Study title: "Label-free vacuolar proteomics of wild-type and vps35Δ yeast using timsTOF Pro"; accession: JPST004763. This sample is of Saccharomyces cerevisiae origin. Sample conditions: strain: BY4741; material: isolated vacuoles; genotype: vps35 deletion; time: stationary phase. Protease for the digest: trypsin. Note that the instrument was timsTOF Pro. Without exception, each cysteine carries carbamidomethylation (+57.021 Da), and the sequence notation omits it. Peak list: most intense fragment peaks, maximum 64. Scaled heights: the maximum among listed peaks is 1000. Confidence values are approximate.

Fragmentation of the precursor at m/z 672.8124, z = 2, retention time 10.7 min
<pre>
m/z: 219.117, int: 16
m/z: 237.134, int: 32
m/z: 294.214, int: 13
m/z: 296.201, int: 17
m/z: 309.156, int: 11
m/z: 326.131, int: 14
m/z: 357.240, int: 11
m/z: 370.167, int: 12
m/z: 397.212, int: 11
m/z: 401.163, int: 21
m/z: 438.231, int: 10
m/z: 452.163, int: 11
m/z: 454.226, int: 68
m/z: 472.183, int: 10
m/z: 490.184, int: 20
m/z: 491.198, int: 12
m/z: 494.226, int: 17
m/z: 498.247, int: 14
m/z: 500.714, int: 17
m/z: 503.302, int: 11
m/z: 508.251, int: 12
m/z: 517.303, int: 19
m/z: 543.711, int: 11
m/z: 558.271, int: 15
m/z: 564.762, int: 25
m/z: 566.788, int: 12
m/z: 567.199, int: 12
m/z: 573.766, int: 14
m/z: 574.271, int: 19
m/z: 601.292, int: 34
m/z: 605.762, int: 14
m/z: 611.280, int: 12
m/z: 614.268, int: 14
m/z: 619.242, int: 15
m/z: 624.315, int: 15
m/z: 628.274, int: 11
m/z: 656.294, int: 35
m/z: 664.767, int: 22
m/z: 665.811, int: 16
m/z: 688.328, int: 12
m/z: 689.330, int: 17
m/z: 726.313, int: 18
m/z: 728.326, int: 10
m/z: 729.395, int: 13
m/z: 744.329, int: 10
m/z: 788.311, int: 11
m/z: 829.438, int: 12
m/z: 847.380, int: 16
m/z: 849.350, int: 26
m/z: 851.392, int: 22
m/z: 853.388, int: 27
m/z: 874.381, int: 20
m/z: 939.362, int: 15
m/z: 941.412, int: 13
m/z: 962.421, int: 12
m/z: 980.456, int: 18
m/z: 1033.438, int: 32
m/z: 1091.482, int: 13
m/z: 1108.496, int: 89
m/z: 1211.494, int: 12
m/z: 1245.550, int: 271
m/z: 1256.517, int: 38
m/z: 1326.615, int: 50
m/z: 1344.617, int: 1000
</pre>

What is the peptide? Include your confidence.
  VHEQYSFGYSK | 99%

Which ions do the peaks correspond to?
237.13 [b2], 397.21 [y3], 454.23 [y4], 494.23 [b4], 601.29 [y5], 614.27 [y10-H2O^2+], 688.33 [y6], 726.31 [b6-H2O], 744.33 [b6], 851.39 [y7], 874.38 [b7-NH3], 962.42 [y8-NH3], 1091.48 [y9-NH3], 1108.50 [y9], 1245.55 [y10], 1344.62 [p]

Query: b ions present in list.
b2, b4 and b6.

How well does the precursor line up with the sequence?
Theoretical m/z 672.8146; mass error -3.2 ppm.